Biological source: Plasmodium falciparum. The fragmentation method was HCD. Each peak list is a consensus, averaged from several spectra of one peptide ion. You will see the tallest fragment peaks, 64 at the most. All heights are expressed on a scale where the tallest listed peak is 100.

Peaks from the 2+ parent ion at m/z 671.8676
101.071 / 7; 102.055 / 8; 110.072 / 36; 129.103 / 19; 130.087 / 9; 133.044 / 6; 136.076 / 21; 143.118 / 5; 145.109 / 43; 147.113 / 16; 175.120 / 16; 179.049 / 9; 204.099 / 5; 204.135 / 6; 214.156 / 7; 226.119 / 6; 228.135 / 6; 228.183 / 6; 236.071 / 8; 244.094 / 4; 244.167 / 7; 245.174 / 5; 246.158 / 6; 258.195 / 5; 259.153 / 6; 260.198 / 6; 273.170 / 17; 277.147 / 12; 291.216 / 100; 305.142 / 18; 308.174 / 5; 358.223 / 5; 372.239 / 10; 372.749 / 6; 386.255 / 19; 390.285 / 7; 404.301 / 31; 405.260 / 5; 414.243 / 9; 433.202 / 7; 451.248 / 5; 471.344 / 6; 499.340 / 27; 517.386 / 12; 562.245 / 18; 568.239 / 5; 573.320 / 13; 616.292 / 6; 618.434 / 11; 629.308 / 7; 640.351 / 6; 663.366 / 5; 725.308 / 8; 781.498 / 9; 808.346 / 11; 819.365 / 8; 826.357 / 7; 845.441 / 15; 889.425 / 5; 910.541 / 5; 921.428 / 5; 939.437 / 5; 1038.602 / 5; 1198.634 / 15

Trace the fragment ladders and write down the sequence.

The 2+ precursor ion, m/z 671.8676, has neutral mass 1341.721 Da.

From the C-terminus, the y series, with water plus one proton (19.018) as its origin:
y1 291.216: +272.198 = K(+144.10)
y2 404.301: +113.085 = L/I
y3 517.386: +113.085 = L/I
y4 618.434: +101.048 = T
y5 781.498: +163.064 = Y
y6 910.541: +129.043 = E
y7 1038.602: +128.061 = Q
Last y ion to MH+: 304.13 = a gap, perhaps C + G, after taking off the terminal +144.10

Take a proton (1.007) as the start and read the b series from the N-terminus:
b ion 305.142: +304.135 = a gap, perhaps C + G, after taking off the terminal +144.10
b ion 433.202: +128.060 = Q
b ion 562.245: +129.043 = E
b ion 725.308: +163.063 = Y
b ion 826.357: +101.049 = T
b ion 939.437: +113.080 = L/I
The whole peptide (MH+ - H2O) lies 385.28 above the last b ion, matching a gap, perhaps K(+144.10) + L/I

That gives [304.135 Da]QEYTLLK[+144.1021]; these steps do not settle the rest. Read L as L or I.

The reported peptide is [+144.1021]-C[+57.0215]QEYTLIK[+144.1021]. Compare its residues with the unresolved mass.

304.135 Da is [+144.1021]-C[+57.0215], whose residues add up to 304.133.
Whole peptide: calculated 1341.721 Da, measured 1341.721.

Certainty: 99%
Peak labels:
  291.216 y1
  404.301 y2
  517.386 y3
  618.434 y4
  781.498 y5
  910.541 y6
  1038.602 y7
  305.142 b1
  433.202 b2
  562.245 b3
  725.308 b4
  826.357 b5
  939.437 b6
  808.346 b5-H2O
  921.428 b6-H2O
  277.147 a1
  101.071 immonium Q
  102.055 immonium E
  133.044 immonium C(cam)
  136.076 immonium Y
  145.109 cleaved tag